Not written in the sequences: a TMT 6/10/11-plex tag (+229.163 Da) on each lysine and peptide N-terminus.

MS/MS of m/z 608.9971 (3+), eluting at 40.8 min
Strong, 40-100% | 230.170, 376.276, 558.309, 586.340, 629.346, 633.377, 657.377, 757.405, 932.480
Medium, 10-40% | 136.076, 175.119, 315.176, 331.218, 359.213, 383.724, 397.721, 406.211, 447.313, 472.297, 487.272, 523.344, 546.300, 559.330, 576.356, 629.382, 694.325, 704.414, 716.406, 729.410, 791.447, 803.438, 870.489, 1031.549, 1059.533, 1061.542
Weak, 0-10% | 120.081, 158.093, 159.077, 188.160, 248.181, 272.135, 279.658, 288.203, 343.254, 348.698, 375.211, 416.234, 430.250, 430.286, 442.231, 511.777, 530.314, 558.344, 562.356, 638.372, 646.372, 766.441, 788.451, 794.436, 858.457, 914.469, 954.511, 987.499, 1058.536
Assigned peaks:
175.119  y1 +R
288.203  y2 +L
546.300  y5 +GSN
716.406  y7 +GL
803.438  y8 +S
932.480  y9 +E
1031.549  y10 +V
359.213  b1 +E
472.297  b2 +L
586.340  b3 +N
657.377  b4 +A
794.436  b5 +H
397.721  b5(2+)
511.777  b7(2+) +VE
158.093  y1-NH3
914.469  y9-H2O
331.218  a1
558.344  a3
629.382  a4
766.441  a5
230.170  tag ion
Top candidate: ELNAHVESGLGSNLR, 99%
Modifications: only the fixed ones; Intensity explained: 43%; Bond coverage: 11 of 14; Order taken from the database: G9-L10, G11-N13

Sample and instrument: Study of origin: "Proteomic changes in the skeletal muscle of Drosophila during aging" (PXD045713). Sample: Drosophila melanogaster. Sample conditions: run type: fraction series; strain: w1118; material: thorax (skeletal muscle), male; mixed conditions: age 1 week and 8 weeks; fraction: 11. Digestion was done with trypsin. Spectra were acquired by HCD fragmentation; the instrument was Orbitrap Fusion.